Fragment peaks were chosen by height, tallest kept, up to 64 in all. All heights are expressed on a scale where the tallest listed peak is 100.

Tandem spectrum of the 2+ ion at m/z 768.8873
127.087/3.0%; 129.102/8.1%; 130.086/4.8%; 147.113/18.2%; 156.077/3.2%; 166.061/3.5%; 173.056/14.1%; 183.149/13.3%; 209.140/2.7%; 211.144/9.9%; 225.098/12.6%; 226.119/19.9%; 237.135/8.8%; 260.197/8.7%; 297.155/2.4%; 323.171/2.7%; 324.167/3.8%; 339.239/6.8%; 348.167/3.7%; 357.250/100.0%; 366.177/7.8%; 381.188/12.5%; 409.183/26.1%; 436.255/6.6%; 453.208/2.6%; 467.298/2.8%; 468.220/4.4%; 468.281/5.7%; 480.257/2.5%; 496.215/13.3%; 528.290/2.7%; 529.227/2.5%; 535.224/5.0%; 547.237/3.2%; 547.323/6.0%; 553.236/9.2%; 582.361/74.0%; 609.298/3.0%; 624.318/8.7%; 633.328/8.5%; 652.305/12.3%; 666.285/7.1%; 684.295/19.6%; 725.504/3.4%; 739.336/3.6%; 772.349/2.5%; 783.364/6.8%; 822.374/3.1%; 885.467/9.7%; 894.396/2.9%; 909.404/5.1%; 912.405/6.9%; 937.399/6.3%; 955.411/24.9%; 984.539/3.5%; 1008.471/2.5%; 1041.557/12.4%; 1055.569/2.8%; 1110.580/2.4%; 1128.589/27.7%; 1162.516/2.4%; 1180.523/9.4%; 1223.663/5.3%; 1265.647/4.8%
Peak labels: 147.11 y1 | 260.20 y2 | 357.25 y3 | 582.36 y5 | 885.47 y8 | 984.54 y9 | 1041.56 y10 | 1128.59 y11 | 1265.65 y12 | 633.33 y12²⁺ | 173.06 b1 | 409.18 b3 | 496.22 b4 | 553.24 b5 | 652.31 b6 | 739.34 b7 | 955.41 b9 | 1180.52 b11 | 129.10 y1-H2O | 130.09 y1-NH3 | 339.24 y3-H2O | 467.30 y4-H2O | 468.28 y4-NH3 | 1110.58 y11-H2O | 624.32 y12-H2O²⁺ | 535.22 b5-H2O | 822.37 b8-H2O | 937.40 b9-H2O | 1162.52 b11-H2O | 381.19 a3 | 468.22 a4 | 183.15 internal-PL-CO | 209.14 internal-VH-CO | 211.14 internal-PL | 225.10 internal-HS | 226.12 internal-PQ | 237.14 internal-VH | 323.17 internal-PQP | 324.17 internal-VHS | 436.26 internal-PQPL
ID: (carb)-EVHSGVSTDPQPLK
Probability: 0.99
Calculated mass: 1535.7580 Da
Matched intensity: 83%
Bond coverage: 11 of 13
Measured neutral mass: 1535.760 Da

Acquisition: Origin (species): Homo sapiens. The sample: clinical group: histologically normal; time: adult; material: CD4+ T cells; extract: basic reversed-phase peptide fractionation; method: basic reversed-phase fractionation, LTQ Orbitrap Elite; fraction: 24. enzyme=trypsin. Fragment ions were generated by HCD.